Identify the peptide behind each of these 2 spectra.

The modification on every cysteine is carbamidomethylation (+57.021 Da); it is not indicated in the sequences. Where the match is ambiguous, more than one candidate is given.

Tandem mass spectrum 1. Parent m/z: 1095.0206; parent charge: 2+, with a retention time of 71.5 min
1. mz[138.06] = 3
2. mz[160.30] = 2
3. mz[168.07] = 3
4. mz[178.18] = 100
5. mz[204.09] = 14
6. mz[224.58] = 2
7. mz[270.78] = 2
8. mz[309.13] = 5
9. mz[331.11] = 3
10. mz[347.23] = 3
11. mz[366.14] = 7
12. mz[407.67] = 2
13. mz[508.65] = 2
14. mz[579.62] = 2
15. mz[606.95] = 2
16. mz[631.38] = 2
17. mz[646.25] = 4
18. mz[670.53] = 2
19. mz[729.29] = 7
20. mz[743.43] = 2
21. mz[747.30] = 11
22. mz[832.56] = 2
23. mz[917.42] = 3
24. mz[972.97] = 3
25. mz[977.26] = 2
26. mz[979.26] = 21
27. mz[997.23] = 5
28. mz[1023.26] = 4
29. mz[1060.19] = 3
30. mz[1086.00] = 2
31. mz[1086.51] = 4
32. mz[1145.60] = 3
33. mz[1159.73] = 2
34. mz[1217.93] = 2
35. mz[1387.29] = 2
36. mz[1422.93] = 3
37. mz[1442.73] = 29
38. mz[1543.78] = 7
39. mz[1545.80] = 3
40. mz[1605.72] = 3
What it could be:
- EDQCLTPEAWNVDQGVISK (90%)
Mods: only the fixed ones
Error: +7.3 ppm
Fragment matches:
| m/z | ion |
|---|---|
| 347.23 | y3 |
| 631.38 | y6 |
| 1145.60 | y10 |
| 1442.73 | y13 |
| 1543.78 | y14 |
| 972.97 | y17^2 |
| 646.25 | b5 |
| 747.30 | b6 |
| 729.29 | b6-H2O |
| 1086.00 | prec-H2O^2 |
| 1086.51 | prec-NH3^2 |

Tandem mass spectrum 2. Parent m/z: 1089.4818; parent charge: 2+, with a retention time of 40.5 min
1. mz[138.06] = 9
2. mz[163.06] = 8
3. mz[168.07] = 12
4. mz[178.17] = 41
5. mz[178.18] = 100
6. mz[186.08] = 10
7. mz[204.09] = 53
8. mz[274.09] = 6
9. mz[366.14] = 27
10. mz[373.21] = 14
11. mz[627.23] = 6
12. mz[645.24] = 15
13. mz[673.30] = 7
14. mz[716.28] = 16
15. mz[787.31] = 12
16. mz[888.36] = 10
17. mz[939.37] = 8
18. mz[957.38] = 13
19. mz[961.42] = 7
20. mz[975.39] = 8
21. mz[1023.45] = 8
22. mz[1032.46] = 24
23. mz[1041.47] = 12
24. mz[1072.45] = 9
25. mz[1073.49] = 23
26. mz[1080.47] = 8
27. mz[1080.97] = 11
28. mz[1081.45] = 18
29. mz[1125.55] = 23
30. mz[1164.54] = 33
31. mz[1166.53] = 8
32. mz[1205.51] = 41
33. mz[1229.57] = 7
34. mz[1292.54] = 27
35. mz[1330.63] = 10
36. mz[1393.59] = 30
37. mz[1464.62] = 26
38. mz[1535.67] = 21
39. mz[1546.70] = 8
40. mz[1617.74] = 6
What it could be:
- EQSSEASETGVSENEENPVR (90%)
Mods: none
Error: +6.2 ppm
Fragment matches:
| m/z | ion |
|---|---|
| 1073.49 | y9 |
| 1229.57 | y11 |
| 1330.63 | y12 |
| 1546.70 | y14 |
| 1617.74 | y15 |
| 1080.47 | prec-H2O^2 |
| 1080.97 | prec-NH3^2 |

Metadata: Recorded for this sample: organism: Mus musculus; material: brain; treatment: fucosidase. Peptides were generated by digestion with trypsin. The spectra come from Orbitrap Fusion Lumos, and fragmentation was by HCD.